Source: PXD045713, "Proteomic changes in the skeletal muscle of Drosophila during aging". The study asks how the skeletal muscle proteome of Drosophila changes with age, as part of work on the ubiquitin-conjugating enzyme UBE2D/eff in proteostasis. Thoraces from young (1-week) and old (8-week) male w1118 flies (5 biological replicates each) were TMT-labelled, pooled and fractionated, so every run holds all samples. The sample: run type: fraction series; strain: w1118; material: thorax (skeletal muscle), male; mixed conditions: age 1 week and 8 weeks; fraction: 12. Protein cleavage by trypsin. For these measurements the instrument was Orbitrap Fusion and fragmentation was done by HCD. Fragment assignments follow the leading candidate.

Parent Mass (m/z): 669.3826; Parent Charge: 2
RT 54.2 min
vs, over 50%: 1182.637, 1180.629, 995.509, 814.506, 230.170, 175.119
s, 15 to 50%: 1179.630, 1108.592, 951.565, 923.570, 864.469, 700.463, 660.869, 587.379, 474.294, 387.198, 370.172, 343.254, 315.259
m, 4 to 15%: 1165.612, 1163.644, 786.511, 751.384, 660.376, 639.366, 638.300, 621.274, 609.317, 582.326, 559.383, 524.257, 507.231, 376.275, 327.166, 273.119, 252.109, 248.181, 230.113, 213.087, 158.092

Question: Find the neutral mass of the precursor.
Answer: Taking the proton mass 1.00728 off the m/z and then multiplying by 2 gives 1336.751 Da.

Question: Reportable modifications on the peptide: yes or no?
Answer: Yes, it is modified: a TMT 6/10/11-plex tag on the N-terminus.

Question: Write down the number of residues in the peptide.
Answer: 9 residues long.

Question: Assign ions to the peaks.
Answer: y1 +R at 175.119; y3 +PD at 387.198; y4 +H at 524.257; y5 +N at 638.300; y6 +L at 751.384; y7 +L at 864.469; y8 +M at 995.509; b1 +[+229.1629]-I at 343.254; b2 +M at 474.294; b3 +L at 587.379; b4 +L at 700.463; b5 +N at 814.506; b6 +H at 951.565; b8 +PD at 1163.644; b8 2+ at 582.326; y1-NH3 at 158.092; y2-NH3 at 273.119; y3-NH3 at 370.172; y4-NH3 at 507.231; y5-NH3 at 621.274; a1 at 315.259; a3 at 559.383; a5 at 786.511; a6 at 923.570; p-H2O 2+ at 660.376; p-NH3 2+ at 660.869; internal-PD at 213.087; internal-NH at 252.109; tag ion at 230.170

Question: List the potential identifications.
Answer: [+229.1629]-IMLLNHPDR
Certainty: confident, 99%

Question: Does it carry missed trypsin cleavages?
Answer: No missed cleavages.

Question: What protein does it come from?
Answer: Mitochondrial import inner membrane translocase subunit TIM14 (Tim14, Q9VTJ8), residues 89 to 97.

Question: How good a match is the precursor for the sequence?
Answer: Expected m/z 669.3817; deviation +1.4 ppm.